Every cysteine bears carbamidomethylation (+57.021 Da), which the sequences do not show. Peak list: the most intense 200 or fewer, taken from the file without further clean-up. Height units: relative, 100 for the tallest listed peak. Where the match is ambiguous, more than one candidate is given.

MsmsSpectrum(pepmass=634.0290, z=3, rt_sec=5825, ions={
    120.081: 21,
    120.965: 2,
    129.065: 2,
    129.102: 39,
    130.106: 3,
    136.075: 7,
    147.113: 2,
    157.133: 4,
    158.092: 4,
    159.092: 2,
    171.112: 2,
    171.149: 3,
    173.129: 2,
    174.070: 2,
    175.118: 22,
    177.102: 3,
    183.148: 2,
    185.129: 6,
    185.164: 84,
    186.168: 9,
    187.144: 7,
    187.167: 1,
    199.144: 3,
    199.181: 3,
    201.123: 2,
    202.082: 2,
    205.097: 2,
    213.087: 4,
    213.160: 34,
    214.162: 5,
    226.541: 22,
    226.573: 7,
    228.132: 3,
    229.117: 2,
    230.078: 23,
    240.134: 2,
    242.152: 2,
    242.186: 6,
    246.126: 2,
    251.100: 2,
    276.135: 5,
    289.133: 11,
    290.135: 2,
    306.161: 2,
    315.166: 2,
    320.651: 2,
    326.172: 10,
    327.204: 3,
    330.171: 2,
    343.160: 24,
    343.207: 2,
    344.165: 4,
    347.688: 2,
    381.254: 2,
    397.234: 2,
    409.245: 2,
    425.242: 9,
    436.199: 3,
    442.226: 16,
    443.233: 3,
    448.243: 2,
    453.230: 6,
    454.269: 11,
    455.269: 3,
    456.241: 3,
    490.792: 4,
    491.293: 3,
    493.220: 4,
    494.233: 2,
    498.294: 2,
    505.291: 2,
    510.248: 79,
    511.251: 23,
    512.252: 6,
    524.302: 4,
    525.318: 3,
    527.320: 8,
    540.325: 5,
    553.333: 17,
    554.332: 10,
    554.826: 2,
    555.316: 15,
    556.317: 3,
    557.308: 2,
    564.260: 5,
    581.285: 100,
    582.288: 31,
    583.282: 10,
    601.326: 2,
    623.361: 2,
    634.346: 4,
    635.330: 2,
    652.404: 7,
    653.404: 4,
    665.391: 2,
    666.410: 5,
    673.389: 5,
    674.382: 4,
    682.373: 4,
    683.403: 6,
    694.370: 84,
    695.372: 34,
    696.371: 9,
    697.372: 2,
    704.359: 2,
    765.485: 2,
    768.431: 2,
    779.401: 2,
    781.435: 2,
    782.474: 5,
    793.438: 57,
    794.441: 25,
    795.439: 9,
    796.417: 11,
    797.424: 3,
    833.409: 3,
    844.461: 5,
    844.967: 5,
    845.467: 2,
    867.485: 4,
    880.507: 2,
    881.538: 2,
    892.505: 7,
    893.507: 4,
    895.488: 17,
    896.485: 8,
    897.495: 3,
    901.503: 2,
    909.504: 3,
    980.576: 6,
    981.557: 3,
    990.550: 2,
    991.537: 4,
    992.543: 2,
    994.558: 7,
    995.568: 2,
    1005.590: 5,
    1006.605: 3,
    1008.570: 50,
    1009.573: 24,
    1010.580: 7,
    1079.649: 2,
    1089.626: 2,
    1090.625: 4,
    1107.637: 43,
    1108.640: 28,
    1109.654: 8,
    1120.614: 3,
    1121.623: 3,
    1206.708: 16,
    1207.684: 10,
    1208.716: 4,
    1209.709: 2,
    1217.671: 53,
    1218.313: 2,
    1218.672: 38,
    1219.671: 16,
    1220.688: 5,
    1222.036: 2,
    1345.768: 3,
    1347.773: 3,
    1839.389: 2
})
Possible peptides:
1. VINDLKPDLVVLAGFMR - confident
Modified residues: none | Share of listed intensity explained: 79% | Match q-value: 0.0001 | Source protein: Phosphoribosylglycinamide formyltransferase (purN, H9UES1) | Location: 75-91 | Protein's organism: Fervidobacterium pennivorans | Neutral mass: 1899.065 Da | Order not shown by the fragments: V1-I2
Peak identities: 581.285 (y5); 694.370 (y6); 185.164 (a2); 510.248 (y4); 793.438 (y7); 1217.671 (y11); 1008.570 (b9); 1107.637 (b10); 1218.672 (y11+i); 213.160 (b2); 695.372 (y6+i); 582.288 (y5+i); 1108.640 (b10+i); 794.441 (y7+i); 1009.573 (b9+i); 343.160 (IND internal); 511.251 (y4+i); 230.078 (ND internal); 175.118 (y1); 120.081 (imm. F); 895.488 (b8); 1206.708 (b11); 1219.671 (y11+2i); 442.226 (b4); 555.316 (b5); 454.269 (DLKP internal); 289.133 (y2-17); 326.172 (PDL internal); 696.371 (y6+2i); 425.242 (PDLV internal); 186.168 (a2+i); 795.439 (y7+2i); 527.320 (a5); 896.485 (b8+i); 1010.580 (b9+2i); 892.505 (y8); 242.186 (LK internal); 453.230 (y3); 185.129 (LA internal); 683.403 (b6); 512.252 (y4+2i); 980.576 (a9); 564.260 (y5-17); 673.389 (y12^2); 844.461 (y15^2); 1005.590 (y9); 276.135 (AGF internal); 214.162 (b2+i); 844.967 (y15^2+i); 158.092 (y1-17); 893.507 (y8+i); 991.537 (b9-17); 157.133 (LA-28 internal); 213.087 (PD internal); 344.165 (IND internal+i); 493.220 (y4-17); 897.495 (b8+2i); 171.149 (VV-28 internal); 199.144 (VV internal); 1120.614 (y10); 456.241 (INDL internal); 327.204 (b3); 436.199 (y3-17); 443.233 (b4+i); 1345.768 (y12); 455.269 (DLKP internal+i); 228.132 (IN internal); 177.102 (GF-28 internal); 1121.623 (y10+i); 556.317 (b5+i); 845.467 (y15^2+2i); 201.123 (DL-28 internal); 205.097 (GF internal); 306.161 (y2); 992.543 (b9-17+i); 1079.649 (a10); 1089.626 (b10-18); 202.082 (ND-28 internal); 697.372 (y6+3i); 229.117 (DL internal); 290.135 (y2-17+i); 448.243 (b8^2); 665.391 (b6-18); 129.065 (AG internal); 347.688 (y6^2)

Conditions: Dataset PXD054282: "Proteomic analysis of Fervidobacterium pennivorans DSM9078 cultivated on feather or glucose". Material from Fervidobacterium pennivorans DSM 9078 was analysed. The digesting enzyme was trypsin. Spectra were acquired on Orbitrap Exploris 480.